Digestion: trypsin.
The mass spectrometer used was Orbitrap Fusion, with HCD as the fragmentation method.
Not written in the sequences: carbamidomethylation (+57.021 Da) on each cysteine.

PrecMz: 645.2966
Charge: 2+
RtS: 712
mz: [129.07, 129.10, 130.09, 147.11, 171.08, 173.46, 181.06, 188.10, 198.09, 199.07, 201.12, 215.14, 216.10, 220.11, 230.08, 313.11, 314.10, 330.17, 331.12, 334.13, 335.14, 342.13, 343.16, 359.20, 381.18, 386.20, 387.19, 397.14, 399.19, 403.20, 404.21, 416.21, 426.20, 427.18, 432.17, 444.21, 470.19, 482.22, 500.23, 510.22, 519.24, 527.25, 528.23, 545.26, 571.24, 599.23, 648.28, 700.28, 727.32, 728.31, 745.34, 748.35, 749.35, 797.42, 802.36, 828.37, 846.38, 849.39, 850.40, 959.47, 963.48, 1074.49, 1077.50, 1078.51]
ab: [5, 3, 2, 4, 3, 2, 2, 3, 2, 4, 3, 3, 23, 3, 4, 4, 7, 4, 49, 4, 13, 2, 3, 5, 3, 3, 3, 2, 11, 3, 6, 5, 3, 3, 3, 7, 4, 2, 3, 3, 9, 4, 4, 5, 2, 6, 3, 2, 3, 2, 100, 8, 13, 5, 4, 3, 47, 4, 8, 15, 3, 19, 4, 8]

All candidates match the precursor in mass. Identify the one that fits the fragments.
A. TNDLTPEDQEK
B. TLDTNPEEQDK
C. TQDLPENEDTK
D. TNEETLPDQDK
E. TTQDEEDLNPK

Chosen: A (TNDLTPEDQEK). How many b and y ions does each candidate match? 12 for A, 7 for B, 1 for C, 3 for D and 1 for E.

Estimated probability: 99%
Fragment matches: 129.10 [y1-H2O], 130.09 [y1-NH3], 147.11 [y1], 188.10 [a2], 198.09 [b2-H2O], 199.07 [b2-NH3], 215.14 [int(LT)], 216.10 [b2], 230.08 [int(ND)], 313.11 [b3-H2O], 314.10 [b3-NH3], 330.17 [int(DLT)], 331.12 [b3], 342.13 [int(PED)], 343.16 [int(NDL)], 386.20 [y3-H2O], 387.19 [y3-NH3], 404.21 [y3], 416.21 [a4], 426.20 [b4-H2O], 427.18 [b4-NH3], 444.21 [b4], 470.19 [int(PEDQ)], 519.24 [y4], 527.25 [b5-H2O], 528.23 [b5-NH3], 545.26 [b5], 599.23 [int(PEDQE)], 648.28 [y5], 727.32 [y6-H2O], 728.31 [y6-NH3], 745.34 [y6], 828.37 [y7-H2O], 846.38 [y7], 959.47 [y8], 1074.49 [y9]